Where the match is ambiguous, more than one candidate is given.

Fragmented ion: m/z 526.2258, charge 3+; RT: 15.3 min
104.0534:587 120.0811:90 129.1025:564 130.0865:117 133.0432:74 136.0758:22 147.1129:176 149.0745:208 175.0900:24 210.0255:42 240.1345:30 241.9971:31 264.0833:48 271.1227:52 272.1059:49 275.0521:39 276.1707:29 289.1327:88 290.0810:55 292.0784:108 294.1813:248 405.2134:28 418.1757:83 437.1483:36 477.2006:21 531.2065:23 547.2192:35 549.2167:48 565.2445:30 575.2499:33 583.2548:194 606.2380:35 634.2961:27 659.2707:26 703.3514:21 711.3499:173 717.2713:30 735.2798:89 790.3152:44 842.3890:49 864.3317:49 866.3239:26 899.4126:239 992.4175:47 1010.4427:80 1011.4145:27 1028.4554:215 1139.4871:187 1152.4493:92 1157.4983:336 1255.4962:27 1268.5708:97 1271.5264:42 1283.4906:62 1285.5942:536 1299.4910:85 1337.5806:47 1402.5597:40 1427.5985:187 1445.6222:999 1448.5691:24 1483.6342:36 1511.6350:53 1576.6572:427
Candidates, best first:
- MC(+57.02)KEEGMKC(+57.02)EFK | secure
Chemical formula: C64H105N17O21S4
Calculated monoisotopic mass: 1575.6554 Da
Precursor mass error: +0.1 ppm
Backbone bonds with an ion: 10 of 11
From protein: Cyst specific protein CSP 21, putative (ACA1_075240, L8HFK9)
Location: 94-105
Protein's organism: Acanthamoeba castellanii
Observed mass: 1575.656 Da
Order not shown by the fragments: C9-E10
Labelled peaks: 104.0534 [immonium M] | 120.0811 [immonium F] | 129.1025 [y1-18] | 130.0865 [y1-17] | 133.0432 [immonium C(cam)] | 147.1129 [y1] | 264.0833 [a2] | 276.1707 [y2-18] | 289.1327 [internal-C(+57.02)K] | 290.0810 [internal-C(+57.02)E] | 292.0784 [b2] | 294.1813 [y2] | 405.2134 [y3-18] | 418.1757 [internal-C(+57.02)KE] | 437.1483 [internal-C(+57.02)EF] | 531.2065 [b4-18] | 547.2192 [internal-C(+57.02)KEE] | 549.2167 [b4] | 565.2445 [y4-18] | 583.2548 [y4] | 634.2961 [y10-18(2+)] | 711.3499 [y5] | 717.2713 [b6-18] | 735.2798 [b6] | 842.3890 [y6] | 866.3239 [b7] | 899.4126 [y7] | 1010.4427 [y8-18] | 1028.4554 [y8] | 1139.4871 [y9-18] | 1157.4983 [y9] | 1255.4962 [a10] | 1268.5708 [y10-17] | 1283.4906 [b10] | 1285.5942 [y10] | 1445.6222 [y11] | 1576.6572 [precursor]

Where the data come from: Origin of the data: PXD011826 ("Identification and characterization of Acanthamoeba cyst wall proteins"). Organism of origin: Acanthamoeba castellanii str. Neff. Cysts bead-beaten, cyst walls purified on Percoll gradient and membrane filtration, reduced, alkylated, trypsin or chymotrypsin digestion; C18 nanoUPLC, 2-40% ACN gradient 40 or 90 min, Q Exactive or Q Exactive HF, data-dependent. The sample: strain: Neff; material: purified mature cyst walls. The protein sample was treated with trypsin for digestion.